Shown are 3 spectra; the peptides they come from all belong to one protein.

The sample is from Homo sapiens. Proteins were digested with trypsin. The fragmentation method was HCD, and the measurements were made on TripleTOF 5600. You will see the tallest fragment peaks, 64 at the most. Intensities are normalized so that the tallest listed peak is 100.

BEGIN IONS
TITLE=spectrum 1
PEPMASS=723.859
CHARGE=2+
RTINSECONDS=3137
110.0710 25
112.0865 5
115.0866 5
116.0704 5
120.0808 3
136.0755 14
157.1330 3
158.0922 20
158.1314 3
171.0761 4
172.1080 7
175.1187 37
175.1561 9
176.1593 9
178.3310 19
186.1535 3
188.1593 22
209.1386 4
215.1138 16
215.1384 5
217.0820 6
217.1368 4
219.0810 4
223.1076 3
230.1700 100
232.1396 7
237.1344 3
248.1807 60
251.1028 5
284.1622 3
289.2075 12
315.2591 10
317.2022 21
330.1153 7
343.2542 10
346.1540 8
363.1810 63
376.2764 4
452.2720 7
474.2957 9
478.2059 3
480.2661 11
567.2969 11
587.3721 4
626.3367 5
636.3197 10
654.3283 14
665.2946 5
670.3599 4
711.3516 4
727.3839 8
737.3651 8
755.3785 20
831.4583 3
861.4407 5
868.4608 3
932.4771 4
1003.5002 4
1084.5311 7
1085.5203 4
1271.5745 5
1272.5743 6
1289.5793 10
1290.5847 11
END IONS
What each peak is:
112.0865 R-17 immonium
136.0755 Y immonium
158.0922 y1-17
175.1187 y1
215.1138 y2-17
215.1384 int(TL)
217.0820 int(TD)
223.1076 int(YS-28)
230.1700 whole tag
232.1396 y2
251.1028 int(YS)
289.2075 a1
317.2022 b1
346.1540 y3-17
363.1810 y3
452.2720 a2
478.2059 y4
480.2661 b2
567.2969 b3
626.3367 a4
636.3197 b4-18
654.3283 b4
727.3839 a5
737.3651 b5-18
755.3785 b5
868.4608 b6
1084.5311 b8
Likeliest peptide: [TMT6plex]-SYSSTLTDMGR (0.99)

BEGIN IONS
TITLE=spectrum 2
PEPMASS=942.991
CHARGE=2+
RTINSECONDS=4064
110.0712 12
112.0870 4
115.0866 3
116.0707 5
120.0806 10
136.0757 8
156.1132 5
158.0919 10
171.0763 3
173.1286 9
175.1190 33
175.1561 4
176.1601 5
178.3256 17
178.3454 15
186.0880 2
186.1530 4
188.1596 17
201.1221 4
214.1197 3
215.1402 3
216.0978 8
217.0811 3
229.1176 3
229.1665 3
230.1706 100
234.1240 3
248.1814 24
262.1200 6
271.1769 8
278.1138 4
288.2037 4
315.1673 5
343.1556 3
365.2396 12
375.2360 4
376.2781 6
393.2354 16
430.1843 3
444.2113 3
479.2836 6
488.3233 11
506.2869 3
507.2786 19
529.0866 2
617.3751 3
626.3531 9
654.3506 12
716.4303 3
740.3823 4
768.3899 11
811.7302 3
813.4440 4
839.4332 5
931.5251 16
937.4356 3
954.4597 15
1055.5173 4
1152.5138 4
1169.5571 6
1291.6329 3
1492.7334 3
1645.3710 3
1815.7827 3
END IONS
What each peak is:
112.0870 R-17 immonium
120.0806 F immonium
136.0757 Y immonium
158.0919 y1-17
175.1190 y1
186.0880 int(NA)
214.1197 int(NV)
216.0978 int(TN)
217.0811 int(DT)
229.1176 int(VE)
230.1706 whole tag
234.1240 int(NF-28)
262.1200 int(NF)
271.1769 y2-17
288.2037 y2
315.1673 int(TNV)
365.2396 a1
375.2360 y3
393.2354 b1
444.2113 int(TNVE)
479.2836 a2
488.3233 y4
507.2786 b2
626.3531 a3
654.3506 b3
716.4303 y6
768.3899 b4
813.4440 y7-17
839.4332 b5
931.5251 y8
937.4356 b6-17
954.4597 b6
1055.5173 b7
1152.5138 b8-17
1169.5571 b8
1492.7334 y13
Likeliest peptide: [TMT6plex]-YNFNADTNVELSLR (0.99)

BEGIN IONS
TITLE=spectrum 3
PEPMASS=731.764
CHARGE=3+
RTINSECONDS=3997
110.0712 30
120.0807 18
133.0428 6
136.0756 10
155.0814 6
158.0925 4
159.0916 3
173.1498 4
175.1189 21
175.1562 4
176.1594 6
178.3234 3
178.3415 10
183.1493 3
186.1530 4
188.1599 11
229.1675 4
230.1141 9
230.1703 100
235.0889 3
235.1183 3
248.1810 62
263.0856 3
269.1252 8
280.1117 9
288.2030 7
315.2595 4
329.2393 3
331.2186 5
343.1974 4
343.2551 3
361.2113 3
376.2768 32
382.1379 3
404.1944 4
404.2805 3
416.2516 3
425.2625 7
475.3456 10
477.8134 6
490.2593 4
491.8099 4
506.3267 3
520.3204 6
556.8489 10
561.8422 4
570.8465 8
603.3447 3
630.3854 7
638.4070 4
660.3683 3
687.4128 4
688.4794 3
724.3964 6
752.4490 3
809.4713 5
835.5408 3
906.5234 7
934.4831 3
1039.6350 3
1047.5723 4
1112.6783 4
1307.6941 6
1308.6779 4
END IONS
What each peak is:
120.0807 F immonium
136.0756 Y immonium
230.1703 whole tag
269.1252 int(PGN)
331.2186 b1
376.2768 y1
475.3456 y2
491.8099 b4^2
520.3204 b5^2
561.8422 b6-18^2
570.8465 b6^2
638.4070 y3
688.4794 b2
752.4490 y4
809.4713 y5
835.5408 b3
906.5234 y6
1039.6350 b5
Likeliest peptide: [TMT6plex]-TK[TMT6plex]FFGTFPGNYVK[TMT6plex] (0.99)

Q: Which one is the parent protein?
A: Sorbin and SH3 domain-containing protein 2 (SORBS2, O94875).

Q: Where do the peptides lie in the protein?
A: SYSSTLTDMGR (841-851), YNFNADTNVELSLR (947-960), TKFFGTFPGNYVK (1086-1098).

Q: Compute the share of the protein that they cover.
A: The peptides cover 38 of the 1100 residues, i.e. 3%.